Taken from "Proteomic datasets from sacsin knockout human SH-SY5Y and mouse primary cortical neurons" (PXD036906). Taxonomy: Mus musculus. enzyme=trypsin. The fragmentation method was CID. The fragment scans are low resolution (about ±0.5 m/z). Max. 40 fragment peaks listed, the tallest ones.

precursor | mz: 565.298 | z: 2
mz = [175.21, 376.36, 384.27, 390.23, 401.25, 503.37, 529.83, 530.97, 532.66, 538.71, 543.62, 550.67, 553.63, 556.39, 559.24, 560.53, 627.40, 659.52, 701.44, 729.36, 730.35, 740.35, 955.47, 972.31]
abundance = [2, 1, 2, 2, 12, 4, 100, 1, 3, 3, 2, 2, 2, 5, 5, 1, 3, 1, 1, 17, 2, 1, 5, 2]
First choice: [+229.1629]-C[+57.0215]LPEPER (confidence 99%)
Chemical formula: C45[13C]4H81N12[15N]O15S
Bonds covered: 4 of 6
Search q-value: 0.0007
Protein match: E3 ubiquitin-protein ligase TRIM33 (Trim33, Q99PP7)
Location: 169-175
Organism: Mus musculus
Stretches of unproven order: C1-L2, P5-E6
Assigned peaks: y3 (401.25), y4 (529.83), y5 (627.40), b2 (503.37), b4 (729.36), b6 (955.47), parent-H2O^2 (556.39), y4 iso1 (530.97), b4 iso1 (730.35)